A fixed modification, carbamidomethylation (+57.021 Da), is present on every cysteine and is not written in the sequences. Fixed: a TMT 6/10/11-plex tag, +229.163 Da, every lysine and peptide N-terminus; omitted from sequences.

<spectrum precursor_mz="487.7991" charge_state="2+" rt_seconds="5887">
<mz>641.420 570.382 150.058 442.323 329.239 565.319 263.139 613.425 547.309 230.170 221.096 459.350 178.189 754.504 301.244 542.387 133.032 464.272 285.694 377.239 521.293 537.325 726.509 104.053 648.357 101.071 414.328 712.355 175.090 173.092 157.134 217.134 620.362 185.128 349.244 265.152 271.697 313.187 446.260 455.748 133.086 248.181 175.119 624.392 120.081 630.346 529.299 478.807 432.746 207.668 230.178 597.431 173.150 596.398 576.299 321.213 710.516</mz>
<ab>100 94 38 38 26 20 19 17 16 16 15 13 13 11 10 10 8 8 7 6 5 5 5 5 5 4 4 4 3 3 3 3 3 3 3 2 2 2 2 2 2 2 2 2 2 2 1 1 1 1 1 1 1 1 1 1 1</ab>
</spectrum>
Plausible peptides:
1. VIQALAM: 50%
2. VLQAIAM: 50%
Neutral mass: 973.584 Da
Annotated peaks under the best match:
150.058: y1
221.096: y2
329.239: b1
442.323: b2
570.382: b3
641.420: b4
754.504: b5
624.392: b4-NH3
301.244: a1
414.328: a2
542.387: a3
613.425: a4
726.509: a5
157.134: int. AL-CO
185.128: int. AL
313.187: int. IQA
101.071: Imm-Q
104.053: Imm-M
230.170: tag ion

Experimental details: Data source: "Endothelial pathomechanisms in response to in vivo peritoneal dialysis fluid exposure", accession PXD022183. Taxon: Homo sapiens. Cleaved with trypsin. The instrument was Q Exactive, and the fragmentation method was HCD.